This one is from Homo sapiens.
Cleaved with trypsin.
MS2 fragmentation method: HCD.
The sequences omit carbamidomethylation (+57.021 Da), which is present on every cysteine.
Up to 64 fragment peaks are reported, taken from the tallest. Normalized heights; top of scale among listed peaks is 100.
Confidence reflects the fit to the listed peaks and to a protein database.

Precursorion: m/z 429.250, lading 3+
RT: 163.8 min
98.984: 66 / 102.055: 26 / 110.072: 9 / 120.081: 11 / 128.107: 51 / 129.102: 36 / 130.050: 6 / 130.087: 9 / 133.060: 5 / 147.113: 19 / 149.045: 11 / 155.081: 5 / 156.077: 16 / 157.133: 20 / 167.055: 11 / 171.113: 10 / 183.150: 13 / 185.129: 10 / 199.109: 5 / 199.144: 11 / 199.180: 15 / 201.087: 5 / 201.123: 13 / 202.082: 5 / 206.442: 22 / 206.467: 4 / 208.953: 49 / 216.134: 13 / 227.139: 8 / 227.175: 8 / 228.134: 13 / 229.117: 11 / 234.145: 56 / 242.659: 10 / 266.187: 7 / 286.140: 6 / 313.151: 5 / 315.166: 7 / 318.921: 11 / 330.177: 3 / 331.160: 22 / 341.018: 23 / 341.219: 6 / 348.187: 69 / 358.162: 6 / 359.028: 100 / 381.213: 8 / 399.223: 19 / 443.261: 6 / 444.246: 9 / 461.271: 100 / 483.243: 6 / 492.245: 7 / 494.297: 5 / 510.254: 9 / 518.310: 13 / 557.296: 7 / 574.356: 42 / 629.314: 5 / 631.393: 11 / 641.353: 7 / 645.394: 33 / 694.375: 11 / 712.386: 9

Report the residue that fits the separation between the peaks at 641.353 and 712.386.
It works out to 71.033, which fits alanine (A) (residue mass 71.037).

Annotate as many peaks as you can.
- y1, 147.113
- y2, 234.145
- y3, 348.187
- y4, 461.271
- y5, 574.356
- y6, 645.394
- b3, 399.223
- b5, 641.353
- b6, 712.386
- y1-H2O, 129.102
- y1-NH3, 130.087
- y2-H2O, 216.134
- y3-H2O, 330.177
- y3-NH3, 331.160
- y4-H2O, 443.261
- y4-NH3, 444.246
- b2-H2O, 266.187
- b3-H2O, 381.213
- b4-H2O, 494.297
- b6-H2O, 694.375
- a1, 128.107
- internal-AL-CO, 157.133
- internal-AL, 185.129
- internal-LL-CO, 199.180
- internal-EA, 201.087
- internal-DL-CO, 201.123
- internal-NS, 202.082
- internal-LL, 227.175
- internal-LN, 228.134
- internal-DL, 229.117
- internal-LNS, 315.166
- internal-LLN, 341.219
- internal-DLE, 358.162
- immonium E, 102.055

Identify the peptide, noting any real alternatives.
[+42.0106]-LKDLEALLNSK, probability 0.99

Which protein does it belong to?
Prelamin-A/C (LMNA, P02545), residues 134 to 144.

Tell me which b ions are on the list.
b3, b5 and b6.